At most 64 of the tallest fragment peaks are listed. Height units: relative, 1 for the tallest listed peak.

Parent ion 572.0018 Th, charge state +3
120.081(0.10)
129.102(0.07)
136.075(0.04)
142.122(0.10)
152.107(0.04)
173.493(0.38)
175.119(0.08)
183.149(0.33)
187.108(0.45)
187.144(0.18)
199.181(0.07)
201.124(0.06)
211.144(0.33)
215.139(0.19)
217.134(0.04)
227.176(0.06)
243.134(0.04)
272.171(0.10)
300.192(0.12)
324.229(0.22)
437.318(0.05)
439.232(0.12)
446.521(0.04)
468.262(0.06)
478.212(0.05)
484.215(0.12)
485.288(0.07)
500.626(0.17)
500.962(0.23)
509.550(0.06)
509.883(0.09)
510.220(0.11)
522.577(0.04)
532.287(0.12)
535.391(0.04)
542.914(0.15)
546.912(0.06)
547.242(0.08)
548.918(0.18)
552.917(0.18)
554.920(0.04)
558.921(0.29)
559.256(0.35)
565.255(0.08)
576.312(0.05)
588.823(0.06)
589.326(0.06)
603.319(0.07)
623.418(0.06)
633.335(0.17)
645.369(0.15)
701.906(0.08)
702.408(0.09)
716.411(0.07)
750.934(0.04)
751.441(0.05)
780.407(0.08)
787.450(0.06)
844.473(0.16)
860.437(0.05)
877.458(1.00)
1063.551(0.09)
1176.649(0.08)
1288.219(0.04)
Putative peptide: LTPLILK(+58.01)PFGNSISR
Probability correct: 0.75
Next best: other, 0.25
Interpreted peaks:
mz,ion
175.12,y1
576.31,y5
633.34,y6
780.41,y7
877.46,y8
439.23,y8++
1063.55,y9
532.29,y9++
1176.65,y10
588.82,y10++
645.37,y11++
701.91,y12++
500.63,y13+++
215.14,b2
860.44,y8-NH3
187.14,a2
324.23,int. PLI
437.32,int. PLIL
623.42,int. PLILK(+58.01)
120.08,Imm-F
500.96,y13+++ isotope
589.33,y10++ isotope
702.41,y12++ isotope

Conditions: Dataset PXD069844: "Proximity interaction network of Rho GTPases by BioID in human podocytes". Species sampled: Homo sapiens. Sample conditions: material: immortalized podocytes, streptavidin pulldown; treatment: BioID bait Cdc42; genotype: wild type. Enzyme: trypsin. Instrument: Orbitrap Fusion.